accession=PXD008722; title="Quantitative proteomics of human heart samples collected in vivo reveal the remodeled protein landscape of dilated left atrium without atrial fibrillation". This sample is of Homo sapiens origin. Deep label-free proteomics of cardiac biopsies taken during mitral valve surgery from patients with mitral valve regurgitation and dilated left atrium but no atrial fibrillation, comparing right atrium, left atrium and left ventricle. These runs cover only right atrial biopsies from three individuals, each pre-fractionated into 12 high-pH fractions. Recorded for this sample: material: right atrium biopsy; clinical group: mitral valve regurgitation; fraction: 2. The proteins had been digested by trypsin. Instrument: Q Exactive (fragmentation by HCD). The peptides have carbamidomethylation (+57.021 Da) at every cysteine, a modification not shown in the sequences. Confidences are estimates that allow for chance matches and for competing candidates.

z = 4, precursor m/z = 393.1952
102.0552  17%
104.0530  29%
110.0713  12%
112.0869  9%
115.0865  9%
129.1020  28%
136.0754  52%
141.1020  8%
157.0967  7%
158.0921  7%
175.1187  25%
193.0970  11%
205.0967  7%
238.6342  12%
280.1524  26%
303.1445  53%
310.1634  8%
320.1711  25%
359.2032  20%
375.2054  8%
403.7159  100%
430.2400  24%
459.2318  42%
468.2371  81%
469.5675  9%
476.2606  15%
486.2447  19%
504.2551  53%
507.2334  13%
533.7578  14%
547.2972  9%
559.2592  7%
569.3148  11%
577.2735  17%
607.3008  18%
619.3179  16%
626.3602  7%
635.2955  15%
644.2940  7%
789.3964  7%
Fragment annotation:
ion	m/z
y1	175.1187
y3	359.2032
y4	430.2400
y6(2+)	375.2054
y7(2+)	403.7159
y8(2+)	468.2371
y9(2+)	533.7578
y10(2+)	577.2735
y12(3+)	469.5675
b2	320.1711
b4	504.2551
b5	635.2955
y1-NH3	158.0921
y5-NH3	569.3148
y7-NH3	789.3964
y8-H2O(2+)	459.2318
b2-NH3	303.1445
b4-H2O	486.2447
a4	476.2606
a5	607.3008
immonium E	102.0552
immonium M	104.0530
immonium R-NH3	112.0869
immonium Y	136.0754
Possible peptides:
#1 YRPSMEGYRAPSR [0.99]
Mods: none
Formula: C67H104N22O20S
Monoisotopic mass: 1568.7518 Da
Precursor mass error: -0.1 ppm
Matched intensity: 78%
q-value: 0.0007
Source protein: Catenin delta-1 (CTNND1, O60716)
Species: Homo sapiens
Observed mass: 1568.752 Da